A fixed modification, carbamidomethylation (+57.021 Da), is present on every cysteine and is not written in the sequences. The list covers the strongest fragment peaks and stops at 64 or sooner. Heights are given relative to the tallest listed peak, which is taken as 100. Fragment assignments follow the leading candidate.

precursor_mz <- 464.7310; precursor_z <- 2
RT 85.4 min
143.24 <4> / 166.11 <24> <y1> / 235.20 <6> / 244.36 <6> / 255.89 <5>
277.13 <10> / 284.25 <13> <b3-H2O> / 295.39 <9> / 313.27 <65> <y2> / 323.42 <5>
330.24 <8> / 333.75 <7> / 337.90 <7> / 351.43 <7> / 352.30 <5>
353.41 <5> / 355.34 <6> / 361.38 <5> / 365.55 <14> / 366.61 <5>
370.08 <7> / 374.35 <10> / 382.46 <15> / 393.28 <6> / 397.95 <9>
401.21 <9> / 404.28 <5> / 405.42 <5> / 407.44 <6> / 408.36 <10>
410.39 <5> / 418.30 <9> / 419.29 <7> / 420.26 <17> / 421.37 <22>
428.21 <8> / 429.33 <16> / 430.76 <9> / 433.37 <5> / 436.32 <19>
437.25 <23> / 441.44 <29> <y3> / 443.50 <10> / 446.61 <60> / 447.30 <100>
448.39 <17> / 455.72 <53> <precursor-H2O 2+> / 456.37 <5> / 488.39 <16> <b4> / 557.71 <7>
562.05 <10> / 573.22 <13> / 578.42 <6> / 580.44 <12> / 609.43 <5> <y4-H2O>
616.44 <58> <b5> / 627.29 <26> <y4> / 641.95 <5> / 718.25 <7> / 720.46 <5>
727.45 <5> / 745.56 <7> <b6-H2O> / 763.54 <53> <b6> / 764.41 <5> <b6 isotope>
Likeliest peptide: STIWQFF 95%
Chemical formula: C47H61N9O11; Calculated mass: 927.4491 Da; Precursor error: -1.7 ppm; Intensity explained: 37%; Bonds covered: 4 of 6; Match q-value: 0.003; Neutral mass: 927.447 Da; Termini: one end was not made by the enzyme

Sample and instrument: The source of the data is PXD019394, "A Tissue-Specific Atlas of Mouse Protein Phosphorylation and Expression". The material is from Mus musculus. Tissue protein extracts separated by SDS-PAGE (65 µg), gel slices digested in-gel with trypsin; phosphopeptides enriched by SCX fractionation and IMAC; LC-MS/MS on LTQ-Velos-Orbitrap. Recorded for this sample: run type: fraction series; material: brain; extract: whole proteome, in-gel tryptic digest; fraction: 3. Proteins were subjected to digestion with trypsin. The data were collected using CID fragmentation. The fragment scans are low resolution (about ±0.5 m/z).